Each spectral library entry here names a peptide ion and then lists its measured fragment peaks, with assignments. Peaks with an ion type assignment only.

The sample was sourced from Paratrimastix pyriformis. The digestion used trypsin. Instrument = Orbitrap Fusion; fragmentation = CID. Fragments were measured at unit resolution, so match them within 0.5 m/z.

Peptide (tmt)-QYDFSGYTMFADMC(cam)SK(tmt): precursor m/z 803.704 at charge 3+
376.34 / 71 <y1>;
463.35 / 87 <y2>;
464.37 / 32 <y2 13C>;
544.30 / 23 <y7++>;
587.50 / 44 <b8-H2O++>;
608.33 / 23 <a3>;
623.25 / 92 <y3>;
624.27 / 46 <y3 13C>;
653.06 / 100 <b9-H2O++>;
662.05 / 33 <b9++>;
735.45 / 89 <b10++>;
783.36 / 28 <b4>;
828.56 / 81 <b12++>;
869.22 / 55 <y5>;
893.78 / 38 <b13++>;
940.43 / 40 <y6>;
941.32 / 24 <y6 13C>;
1017.77 / 51 <b15++>;
1191.51 / 24 <b8>
Match probability: 99%